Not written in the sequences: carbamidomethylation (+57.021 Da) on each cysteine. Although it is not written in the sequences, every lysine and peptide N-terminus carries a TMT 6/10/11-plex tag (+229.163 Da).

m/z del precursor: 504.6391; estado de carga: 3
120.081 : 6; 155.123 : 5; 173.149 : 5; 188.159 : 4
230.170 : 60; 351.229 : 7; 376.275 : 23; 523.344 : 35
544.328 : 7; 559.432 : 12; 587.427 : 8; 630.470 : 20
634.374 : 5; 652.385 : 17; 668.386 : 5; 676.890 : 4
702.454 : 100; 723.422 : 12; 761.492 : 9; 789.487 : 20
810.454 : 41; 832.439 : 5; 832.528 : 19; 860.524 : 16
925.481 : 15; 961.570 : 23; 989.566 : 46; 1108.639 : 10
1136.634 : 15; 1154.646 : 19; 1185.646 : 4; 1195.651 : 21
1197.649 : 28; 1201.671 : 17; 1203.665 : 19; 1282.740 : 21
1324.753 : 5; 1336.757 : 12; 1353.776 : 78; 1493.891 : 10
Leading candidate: KDSAEFK
Probability: 99%
Formula: C60[13C]12H117N12[15N]3O19
Mass error: -0.6 ppm
Share of listed intensity explained: 63%
Backbone bonds with an ion: 6 of 6
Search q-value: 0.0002
Measured neutral mass: 1510.895 Da
Peak assignments: 120.081: Imm-F; 230.170: intact tag; 376.275: y_1; 523.344: y_2; 559.432: a_1; 587.427: b_1; 634.374: y_3-H2O; 652.385: y_3; 702.454: b_2; 723.422: y_4; 761.492: a_3; 789.487: b_3; 810.454: y_5; 832.528: a_4; 860.524: b_4; 925.481: y_6; 961.570: a_5; 989.566: b_5; 1108.639: a_6; 1136.634: b_6

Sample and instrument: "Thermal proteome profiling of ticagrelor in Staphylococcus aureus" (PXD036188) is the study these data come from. Species: Staphylococcus aureus. Experimental condition: tmt mix: ticagrelor doses and temperatures (2D thermal proteome profiling). The sample was digested using trypsin. Measurements were performed with Q Exactive as the instrument.